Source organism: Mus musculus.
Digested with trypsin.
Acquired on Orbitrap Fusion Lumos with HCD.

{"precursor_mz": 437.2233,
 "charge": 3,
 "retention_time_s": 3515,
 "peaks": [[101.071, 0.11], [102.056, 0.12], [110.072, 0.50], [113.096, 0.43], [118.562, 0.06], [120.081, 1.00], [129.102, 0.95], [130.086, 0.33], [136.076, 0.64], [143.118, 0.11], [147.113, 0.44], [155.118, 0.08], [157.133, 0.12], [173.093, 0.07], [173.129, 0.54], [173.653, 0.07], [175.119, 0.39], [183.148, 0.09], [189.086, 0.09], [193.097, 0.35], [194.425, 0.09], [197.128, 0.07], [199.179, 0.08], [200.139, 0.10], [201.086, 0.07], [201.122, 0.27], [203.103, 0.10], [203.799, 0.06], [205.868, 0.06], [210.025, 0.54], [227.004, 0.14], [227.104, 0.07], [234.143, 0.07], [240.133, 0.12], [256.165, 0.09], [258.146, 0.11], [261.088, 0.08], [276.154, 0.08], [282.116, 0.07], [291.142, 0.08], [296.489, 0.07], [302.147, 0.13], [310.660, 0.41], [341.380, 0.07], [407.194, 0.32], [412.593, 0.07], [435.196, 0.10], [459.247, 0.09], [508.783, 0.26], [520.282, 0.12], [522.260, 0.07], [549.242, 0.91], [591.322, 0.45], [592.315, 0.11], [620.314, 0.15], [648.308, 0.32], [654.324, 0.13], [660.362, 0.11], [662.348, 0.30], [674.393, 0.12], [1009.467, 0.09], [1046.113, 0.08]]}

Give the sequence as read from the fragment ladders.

Neutral precursor mass: 1308.648 Da, from m/z 437.2233 at charge 3+.

The y ions, taken from the C-terminus, build up from water plus a proton (19.018):
y1 147.113: +128.095 = K
y2 276.154: +129.041 = E
y3 407.194: +131.040 = M
y4 520.282: +113.088 = L/I
y5 591.322: +71.040 = A
y6 662.348: +71.026 = A
Last y ion to MH+: 647.31 = a gap (residues unknown)

b-ion ladder, read starting at the N-terminus, from a single proton (1.007):
b? 435.196: +434.189 = a gap (residues unknown)
b? 549.242: +114.046 = N
b? 648.308: +99.066 = V

Together the steps give <gap 434.189>NVAALMEK, with each open stretch written as its mass. Mass does not tell L from I, so L stands for either.

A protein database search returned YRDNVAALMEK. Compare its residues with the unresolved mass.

434.189 Da is YRD, whose residues add up to 434.191.
Its calculated mass is 1308.650 Da, and the precursor gives 1308.648.

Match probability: 0.99
Identified fragments: 102.056 immonium E; 129.102 y1-H2O; 130.086 y1-NH3; 136.076 immonium Y; 147.113 y1; 256.165 int. AAL; 258.146 y2-H2O; 276.154 y2; 407.194 y3; 435.196 b3; 520.282 y4; 549.242 b4; 591.322 y5; 620.314 a5; 648.308 b5; 662.348 y6